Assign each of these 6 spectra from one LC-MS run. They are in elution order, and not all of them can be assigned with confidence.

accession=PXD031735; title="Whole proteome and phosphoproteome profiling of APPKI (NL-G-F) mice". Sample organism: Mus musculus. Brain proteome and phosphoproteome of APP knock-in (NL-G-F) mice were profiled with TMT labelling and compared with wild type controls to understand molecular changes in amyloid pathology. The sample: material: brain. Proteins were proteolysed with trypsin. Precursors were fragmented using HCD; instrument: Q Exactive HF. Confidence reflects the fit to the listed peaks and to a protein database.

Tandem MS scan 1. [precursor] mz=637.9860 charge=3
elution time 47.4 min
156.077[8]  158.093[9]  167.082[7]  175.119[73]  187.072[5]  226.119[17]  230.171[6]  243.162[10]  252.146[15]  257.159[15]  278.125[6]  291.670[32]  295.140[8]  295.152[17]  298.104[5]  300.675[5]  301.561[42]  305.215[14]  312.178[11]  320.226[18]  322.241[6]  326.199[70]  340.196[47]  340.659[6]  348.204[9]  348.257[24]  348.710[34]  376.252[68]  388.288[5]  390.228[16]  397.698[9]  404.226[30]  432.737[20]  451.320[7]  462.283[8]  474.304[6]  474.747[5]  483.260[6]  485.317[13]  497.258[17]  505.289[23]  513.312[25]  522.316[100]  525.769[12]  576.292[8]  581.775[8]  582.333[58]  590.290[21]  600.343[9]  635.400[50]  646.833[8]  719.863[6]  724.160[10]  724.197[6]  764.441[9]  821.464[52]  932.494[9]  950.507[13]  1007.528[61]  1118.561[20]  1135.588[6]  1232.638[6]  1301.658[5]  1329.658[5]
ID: [TMTpro]-AHS[Phospho]PQGEGEIPLHR
Probability: 99%
Identified fragments: 158.093 y_1-NH3, 175.119 y_1, 187.072 int. GE, 226.119 int. PQ, 257.159 b_2++, 291.670 b_3-H3PO4++, 295.152 y_2-NH3, 305.215 whole tag, 312.178 y_2, 340.196 b_4-H3PO4++, 340.659 b_3++, 348.204 int. PLH, 348.257 a_1, 376.252 b_1, 404.226 b_5-H3PO4++, 432.737 b_6-H3PO4++, 485.317 a_2, 497.258 b_7-H3PO4++, 505.289 y_4-NH3, 513.312 b_2, 522.316 y_4, 525.769 b_8-H3PO4++, 582.333 b_3-H3PO4, 590.290 b_9-H3PO4++, 635.400 y_5, 646.833 b_10-H3PO4++, 719.863 y_13-H3PO4++, 764.441 y_6, 821.464 y_7, 932.494 y_8-H2O, 950.507 y_8, 1007.528 y_9, 1118.561 y_10-NH3, 1135.588 y_10, 1232.638 y_11, 1301.658 y_12-H3PO4

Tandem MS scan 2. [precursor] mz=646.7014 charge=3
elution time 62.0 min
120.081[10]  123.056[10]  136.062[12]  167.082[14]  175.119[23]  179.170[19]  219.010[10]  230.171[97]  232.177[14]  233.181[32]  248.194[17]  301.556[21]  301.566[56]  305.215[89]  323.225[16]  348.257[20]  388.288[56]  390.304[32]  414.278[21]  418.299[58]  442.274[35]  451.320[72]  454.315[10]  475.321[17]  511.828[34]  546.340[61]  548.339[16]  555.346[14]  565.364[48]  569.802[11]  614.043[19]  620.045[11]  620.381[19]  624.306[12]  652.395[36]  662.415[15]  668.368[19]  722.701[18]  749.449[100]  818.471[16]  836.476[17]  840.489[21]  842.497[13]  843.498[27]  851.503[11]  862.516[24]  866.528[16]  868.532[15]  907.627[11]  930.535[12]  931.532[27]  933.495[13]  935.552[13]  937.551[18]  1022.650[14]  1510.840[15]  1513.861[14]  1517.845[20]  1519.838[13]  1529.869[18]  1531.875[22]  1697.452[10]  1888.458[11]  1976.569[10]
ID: [TMTpro]-LGK[TMTpro]DS[Phospho]PSNK[TMTpro]
Probability: 99%
Identified fragments: 305.215 whole tag, 390.304 a_1, 418.299 b_1, 451.320 y_1, 454.315 b_3++, 475.321 b_2, 511.828 b_4++, 546.340 b_5-H3PO4++, 548.339 y_2-NH3, 565.364 y_2, 614.043 precursor-H3PO4+++, 652.395 y_3, 749.449 y_4, 818.471 y_5-H3PO4, 907.627 b_3, 933.495 y_6-H3PO4, 1022.650 b_4

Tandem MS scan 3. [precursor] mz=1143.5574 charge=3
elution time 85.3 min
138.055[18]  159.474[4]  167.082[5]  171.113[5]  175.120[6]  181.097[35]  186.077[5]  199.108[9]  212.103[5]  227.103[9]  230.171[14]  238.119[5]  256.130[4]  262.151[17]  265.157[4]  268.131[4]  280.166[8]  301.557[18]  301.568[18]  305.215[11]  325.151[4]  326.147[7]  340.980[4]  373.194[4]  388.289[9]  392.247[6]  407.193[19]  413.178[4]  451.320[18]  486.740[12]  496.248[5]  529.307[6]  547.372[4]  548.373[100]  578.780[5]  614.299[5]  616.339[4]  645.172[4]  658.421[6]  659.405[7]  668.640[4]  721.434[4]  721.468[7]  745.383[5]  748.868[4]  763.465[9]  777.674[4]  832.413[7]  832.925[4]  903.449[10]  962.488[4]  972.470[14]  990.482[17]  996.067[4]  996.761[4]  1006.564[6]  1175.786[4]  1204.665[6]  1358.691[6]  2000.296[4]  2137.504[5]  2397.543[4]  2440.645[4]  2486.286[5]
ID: [TMTpro]-SHSESAS[Phospho]PSALSSSPNNLSPTGWSQPK[TMTpro]
Probability: 35%
Other contenders: [TMTpro]-SHSESASPS[Phospho]ALSSSPNNLSPTGWSQPK[TMTpro] (30%); [TMTpro]-SHSESASPSALSSSPNNLS[Phospho]PTGWSQPK[TMTpro] (20%); [TMTpro]-SHSESASPSALSSS[Phospho]PNNLSPTGWSQPK[TMTpro] (10%)
The doubt is over which residue is modified.
Identified fragments (best match): 238.119 int. PSA-H2O, 256.130 int. PSA, 265.157 b_2++, 305.215 whole tag, 326.147 int. PNN, 373.194 b_4++, 392.247 b_1, 413.178 int. SPNN, 451.320 y_1, 486.740 b_7-H3PO4++, 529.307 b_2, 548.373 y_2, 578.780 b_9-H3PO4++, 614.299 b_10-H3PO4++, 616.339 b_3, 658.421 y_3-H2O, 659.405 y_3-NH3, 745.383 b_4, 763.465 y_4, 832.413 b_5, 903.449 b_6, 972.470 b_7-H3PO4, 1006.564 y_6, 1204.665 y_8

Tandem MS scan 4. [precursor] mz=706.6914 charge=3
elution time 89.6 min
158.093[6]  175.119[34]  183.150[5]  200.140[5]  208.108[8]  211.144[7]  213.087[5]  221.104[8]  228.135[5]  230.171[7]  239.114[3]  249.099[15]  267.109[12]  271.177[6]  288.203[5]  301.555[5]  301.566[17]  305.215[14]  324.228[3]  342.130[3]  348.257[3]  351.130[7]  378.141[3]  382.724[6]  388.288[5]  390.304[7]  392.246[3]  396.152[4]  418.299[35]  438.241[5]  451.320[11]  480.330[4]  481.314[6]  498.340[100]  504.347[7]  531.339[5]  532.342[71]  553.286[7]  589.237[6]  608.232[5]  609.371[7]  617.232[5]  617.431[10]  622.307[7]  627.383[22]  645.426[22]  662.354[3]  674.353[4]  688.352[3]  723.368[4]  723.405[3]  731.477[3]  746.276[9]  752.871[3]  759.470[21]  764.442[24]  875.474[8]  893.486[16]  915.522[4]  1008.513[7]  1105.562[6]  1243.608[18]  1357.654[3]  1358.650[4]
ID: [TMTpro]-LNINSS[Phospho]PDEHEPLLR
Probability: 85%
Other contenders: [TMTpro]-LNINS[Phospho]SPDEHEPLLR (15%)
The doubt is over which residue is modified.
Identified fragments (best match): 158.093 y_1-NH3, 175.119 y_1, 183.150 int. PL-CO, 200.140 int. NI-CO, 211.144 int. PL, 213.087 int. PD, 228.135 int. NI, 239.114 int. EH-CO, 249.099 int. EH-H2O, 267.109 int. EH, 271.177 y_2-NH3, 288.203 y_2, 305.215 whole tag, 324.228 int. PLL, 342.130 int. PDE, 378.141 int. EHE-H2O, 382.724 y_6++, 390.304 a_1, 396.152 int. EHE, 418.299 b_1, 438.241 y_7-H2O++, 480.330 y_4-H2O, 481.314 y_4-NH3, 498.340 y_4, 504.347 a_2, 532.342 b_2, 553.286 y_9++, 608.232 int. PDEHE, 609.371 y_5-H2O, 617.431 a_3, 627.383 y_5, 645.426 b_3, 731.477 a_4, 759.470 b_4, 764.442 y_6, 875.474 y_7-H2O, 893.486 y_7, 915.522 b_6-H3PO4, 1008.513 y_8, 1105.562 y_9

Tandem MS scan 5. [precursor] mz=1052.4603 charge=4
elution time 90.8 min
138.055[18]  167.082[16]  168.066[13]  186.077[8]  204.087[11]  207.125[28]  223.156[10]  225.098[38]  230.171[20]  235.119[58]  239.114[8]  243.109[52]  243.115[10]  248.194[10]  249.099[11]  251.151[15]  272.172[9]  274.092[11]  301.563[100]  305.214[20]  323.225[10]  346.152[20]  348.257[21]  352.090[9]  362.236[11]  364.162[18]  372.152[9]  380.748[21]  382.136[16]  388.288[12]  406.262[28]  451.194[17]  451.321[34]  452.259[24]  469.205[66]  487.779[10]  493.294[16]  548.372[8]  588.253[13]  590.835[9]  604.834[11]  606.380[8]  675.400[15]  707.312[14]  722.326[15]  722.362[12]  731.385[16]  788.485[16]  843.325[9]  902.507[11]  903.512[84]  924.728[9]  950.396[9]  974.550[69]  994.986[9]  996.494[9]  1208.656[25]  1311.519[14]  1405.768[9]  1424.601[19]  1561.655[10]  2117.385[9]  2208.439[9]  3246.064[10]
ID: [TMTpro]-TSLS[Phospho]LDAPHPSS[Phospho]PNSDNVGQLHIM[Oxidation]DYNETHPEHS
Probability: 50%
Other contenders: [TMTpro]-TSLS[Phospho]LDAPHPSSPNSDNVGQLHIM[Oxidation]DY[Phospho]NETHPEHS (15%); [TMTpro]-TSLS[Phospho]LDAPHPS[Phospho]SPNSDNVGQLHIM[Oxidation]DYNETHPEHS (15%); [TMTpro]-TSLS[Phospho]LDAPHPSSPNS[Phospho]DNVGQLHIM[Oxidation]DYNETHPEHS (10%)
The doubt is over which residue is modified.
Identified fragments (best match): 225.098 y_2-H2O, 243.109 y_2, 305.214 whole tag, 346.152 int. HPE-H2O, 352.090 int. PSS[Phospho], 364.162 int. HPE, 372.152 y_3, 406.262 b_1, 451.194 y_4-H2O, 469.205 y_4, 493.294 b_2, 588.253 y_5-H2O, 604.834 b_9-H3PO4++, 606.380 b_3, 675.400 b_4-H3PO4, 707.312 y_6, 788.485 b_5-H3PO4, 903.512 b_6-H3PO4, 950.396 y_8, 974.550 b_7-H3PO4, 1208.656 b_9-H3PO4, 1311.519 y_11-CH4SO, 1424.601 y_12-CH4SO

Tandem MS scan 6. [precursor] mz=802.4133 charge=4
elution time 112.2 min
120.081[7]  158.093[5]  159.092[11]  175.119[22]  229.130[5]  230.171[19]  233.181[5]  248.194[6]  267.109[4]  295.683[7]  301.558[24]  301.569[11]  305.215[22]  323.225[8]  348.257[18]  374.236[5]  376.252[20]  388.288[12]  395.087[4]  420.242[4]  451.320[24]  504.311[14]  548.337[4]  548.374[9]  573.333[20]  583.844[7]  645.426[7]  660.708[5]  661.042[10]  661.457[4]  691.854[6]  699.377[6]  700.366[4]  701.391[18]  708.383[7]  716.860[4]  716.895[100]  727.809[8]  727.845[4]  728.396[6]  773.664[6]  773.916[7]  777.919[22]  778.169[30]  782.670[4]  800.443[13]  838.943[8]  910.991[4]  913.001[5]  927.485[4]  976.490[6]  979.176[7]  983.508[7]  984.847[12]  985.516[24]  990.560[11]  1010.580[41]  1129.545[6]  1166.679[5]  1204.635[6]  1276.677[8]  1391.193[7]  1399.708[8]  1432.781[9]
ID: [TMTpro]-AQS[Phospho]QPESDK[TMTpro]DHERPLPALSWAR
Probability: 98%
Identified fragments: 158.093 y_1-NH3, 159.092 imm(W), 175.119 y_1, 229.130 y_2-NH3, 267.109 int. HE, 305.215 whole tag, 348.257 a_1, 376.252 b_1, 504.311 b_2, 548.337 int. DK[TMTpro], 573.333 b_3-H3PO4, 583.844 y_10++, 660.708 y_14+++, 661.042 y_14+++ iso1, 701.391 b_4-H3PO4, 708.383 y_12-NH3++, 716.895 y_12++, 777.919 precursor-H3PO4++++, 778.169 precursor-H3PO4++++ iso1, 800.443 y_7, 838.943 b_10-H3PO4++, 927.485 b_6-H3PO4, 976.490 int. PESDK[TMTpro]D, 990.560 y_14++, 1010.580 y_9, 1129.545 b_8-H3PO4, 1166.679 y_10, 1204.635 y_18++, 1432.781 y_12